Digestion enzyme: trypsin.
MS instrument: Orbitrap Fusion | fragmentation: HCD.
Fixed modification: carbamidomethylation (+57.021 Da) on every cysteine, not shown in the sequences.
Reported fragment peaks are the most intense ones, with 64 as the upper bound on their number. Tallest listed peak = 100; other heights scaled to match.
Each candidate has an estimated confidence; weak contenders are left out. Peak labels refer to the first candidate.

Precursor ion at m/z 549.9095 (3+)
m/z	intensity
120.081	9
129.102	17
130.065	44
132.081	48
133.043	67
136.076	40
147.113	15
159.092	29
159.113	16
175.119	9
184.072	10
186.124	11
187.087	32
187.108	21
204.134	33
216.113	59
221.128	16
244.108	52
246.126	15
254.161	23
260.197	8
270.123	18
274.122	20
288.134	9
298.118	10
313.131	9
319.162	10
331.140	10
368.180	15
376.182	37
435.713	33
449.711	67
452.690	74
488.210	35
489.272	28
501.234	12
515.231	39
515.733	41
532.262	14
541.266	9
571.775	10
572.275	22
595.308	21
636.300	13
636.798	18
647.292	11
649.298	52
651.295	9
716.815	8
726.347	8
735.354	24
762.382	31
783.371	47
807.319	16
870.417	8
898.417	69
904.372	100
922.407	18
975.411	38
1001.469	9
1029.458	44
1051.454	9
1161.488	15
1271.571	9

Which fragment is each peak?
175.119 is y1 +R, 532.262 is y4 +GYH, 647.292 is y5 +D, 807.319 is y6 +C, 904.372 is y7 +P, 452.690 is y7^2, 975.411 is y8 +A, 488.210 is y8^2, 244.108 is b2 +GW, 515.231 is y4-NH3, 216.113 is a2, 313.131 is int. GWS-H2O, 331.140 is int. GWS, 133.043 is imm. C(cam), 136.076 is imm. Y, 159.092 is imm. W

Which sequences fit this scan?
GWGWSVAPCDGYHR (confident, 99%)